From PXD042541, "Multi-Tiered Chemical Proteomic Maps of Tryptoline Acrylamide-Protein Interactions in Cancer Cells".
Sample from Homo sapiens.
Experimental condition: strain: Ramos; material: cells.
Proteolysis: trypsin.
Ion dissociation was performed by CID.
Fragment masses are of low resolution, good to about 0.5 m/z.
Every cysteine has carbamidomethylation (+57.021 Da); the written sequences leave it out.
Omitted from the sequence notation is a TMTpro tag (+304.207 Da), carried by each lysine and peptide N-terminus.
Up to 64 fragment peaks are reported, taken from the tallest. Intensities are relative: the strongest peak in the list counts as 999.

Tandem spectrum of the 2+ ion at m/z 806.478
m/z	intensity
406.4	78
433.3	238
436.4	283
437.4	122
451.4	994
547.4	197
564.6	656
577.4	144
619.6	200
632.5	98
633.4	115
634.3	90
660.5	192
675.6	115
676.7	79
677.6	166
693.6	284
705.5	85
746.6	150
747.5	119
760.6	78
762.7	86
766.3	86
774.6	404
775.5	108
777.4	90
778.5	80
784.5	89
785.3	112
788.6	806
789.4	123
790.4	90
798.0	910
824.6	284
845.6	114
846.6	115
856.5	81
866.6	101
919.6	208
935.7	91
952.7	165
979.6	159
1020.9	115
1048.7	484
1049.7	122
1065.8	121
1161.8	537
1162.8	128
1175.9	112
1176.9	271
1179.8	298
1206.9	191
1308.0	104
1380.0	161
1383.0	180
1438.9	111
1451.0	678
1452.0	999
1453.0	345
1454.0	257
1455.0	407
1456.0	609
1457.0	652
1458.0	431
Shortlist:
1. QNLQMEIK - 99%
PTMs: only the fixed ones
Chemical formula: C58[13C]14H124N14[15N]4O20S
Backbone bonds with an ion: 7 of 7
Source protein: Centromere protein H (CENPH, Q9H3R5)
Location: 200-207
Taxon: Homo sapiens
Stretches of unproven order: none
Ion assignments:
406.4	78	?
433.3	238	b1
436.4	283	?
437.4	122	?
451.4	994	y1
547.4	197	b2
564.6	656	y2
577.4	144	?
619.6	200	?
632.5	98	a3
633.4	115	?
634.3	90	?
660.5	192	b3
675.6	115	?
676.7	79	?
677.6	166	?
693.6	284	y3
705.5	85	?
746.6	150	?
747.5	119	?
760.6	78	a4
762.7	86	?
766.3	86	?
774.6	404	?
775.5	108	?
777.4	90	?
778.5	80	?
784.5	89	?
785.3	112	?
788.6	806	b4
789.4	123	b4 isotope
790.4	90	?
798.0	910	?
824.6	284	y4
845.6	114	?
846.6	115	?
856.5	81	?
866.6	101	?
919.6	208	b5
935.7	91	y5-NH3
952.7	165	y5
979.6	159	?
1020.9	115	?
1048.7	484	b6
1049.7	122	b6 isotope
1065.8	121	y6
1161.8	537	b7
1162.8	128	?
1175.9	112	?
1176.9	271	?
1179.8	298	y7
1206.9	191	?
1308.0	104	?
1380.0	161	?
1383.0	180	?
1438.9	111	?
1451.0	678	?
1452.0	999	?
1453.0	345	?
1454.0	257	?
1455.0	407	?
1456.0	609	?
1457.0	652	?
1458.0	431	?